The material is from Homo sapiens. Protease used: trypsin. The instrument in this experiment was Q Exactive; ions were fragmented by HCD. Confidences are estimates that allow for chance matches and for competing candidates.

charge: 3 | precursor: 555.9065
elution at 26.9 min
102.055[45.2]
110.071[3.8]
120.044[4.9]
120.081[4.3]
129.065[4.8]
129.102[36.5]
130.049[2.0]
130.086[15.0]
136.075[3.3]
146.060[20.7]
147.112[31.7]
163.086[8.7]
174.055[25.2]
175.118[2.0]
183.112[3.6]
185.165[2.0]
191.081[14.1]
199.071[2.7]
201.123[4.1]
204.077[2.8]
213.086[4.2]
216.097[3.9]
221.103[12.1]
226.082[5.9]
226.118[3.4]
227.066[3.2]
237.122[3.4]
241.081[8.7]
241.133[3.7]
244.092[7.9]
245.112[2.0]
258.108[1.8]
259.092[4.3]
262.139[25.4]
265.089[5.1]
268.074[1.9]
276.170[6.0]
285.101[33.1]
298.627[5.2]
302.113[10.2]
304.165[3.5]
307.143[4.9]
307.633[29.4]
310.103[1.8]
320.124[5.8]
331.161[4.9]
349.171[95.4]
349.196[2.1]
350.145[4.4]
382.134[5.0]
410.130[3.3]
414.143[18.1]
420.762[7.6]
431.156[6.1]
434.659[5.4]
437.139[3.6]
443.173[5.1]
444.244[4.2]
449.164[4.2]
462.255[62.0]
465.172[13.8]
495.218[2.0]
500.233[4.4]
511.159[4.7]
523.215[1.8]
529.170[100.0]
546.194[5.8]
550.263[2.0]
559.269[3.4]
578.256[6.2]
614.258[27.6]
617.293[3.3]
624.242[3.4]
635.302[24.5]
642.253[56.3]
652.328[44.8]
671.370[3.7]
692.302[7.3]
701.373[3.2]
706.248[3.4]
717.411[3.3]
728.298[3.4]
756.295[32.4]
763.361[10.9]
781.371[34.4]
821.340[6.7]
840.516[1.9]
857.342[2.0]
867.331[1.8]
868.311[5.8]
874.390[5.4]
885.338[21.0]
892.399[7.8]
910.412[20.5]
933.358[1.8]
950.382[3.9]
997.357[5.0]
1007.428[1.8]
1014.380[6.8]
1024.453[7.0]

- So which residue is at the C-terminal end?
  K (lysine).

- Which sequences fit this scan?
  1) M(ox)HEDINEEW(kyn)ISDK: 0.90

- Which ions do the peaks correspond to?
  102.055 is immonium E, 110.071 is immonium H, 129.102 is y1-H2O, 130.086 is y1-NH3, 147.112 is y1, 183.112 is internal IS-H2O, 201.123 is internal IS, 216.097 is internal NE-CO, 221.103 is b2-CH4SO, 226.082 is internal NE-H2O, 241.081 is internal EE-H2O, 244.092 is internal NE, 245.112 is y2-NH3, 259.092 is internal EE, 262.139 is y2, 265.089 is b4 2+, 276.170 is internal W(kyn)I-CO, 285.101 is b2, 302.113 is internal EW(kyn)-H2O, 304.165 is internal W(kyn)I, 320.124 is internal EW(kyn), 331.161 is y3-H2O, 349.171 is y3, 350.145 is b3-CH4SO, 382.134 is internal HED, 414.143 is b3, 431.156 is internal EEW(kyn)-H2O, 434.659 is b7-NH3 2+, 443.173 is b7 2+, 444.244 is y4-H2O, 449.164 is internal EEW(kyn), 462.255 is y4, 465.172 is b4-CH4SO, 495.218 is internal HEDI, 511.159 is b4-H2O, 529.170 is b4, 578.256 is b5-CH4SO, 614.258 is a5, 624.242 is b5-H2O, 635.302 is y5-NH3, 642.253 is b5, 652.328 is y5, 692.302 is b6-CH4SO, 728.298 is a6, 756.295 is b6, 763.361 is y6-H2O, 781.371 is y6, 821.340 is b7-CH4SO, 857.342 is a7, 867.331 is b7-H2O, 868.311 is b7-NH3, 885.338 is b7, 892.399 is y7-H2O, 910.412 is y7, 950.382 is b8-CH4SO, 997.357 is b8-NH3, 1007.428 is y8-NH3, 1014.380 is b8, 1024.453 is y8

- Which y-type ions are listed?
  y1, y2, y3, y4, y5, y6, y7 and y8.

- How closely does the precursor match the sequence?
  Theoretical m/z = 555.9069, thus error = -0.7 ppm.

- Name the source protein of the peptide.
  NADH-ubiquinone oxidoreductase 75 kDa subunit, mitochondrial (NDUFS1, P28331), residues 277 to 289.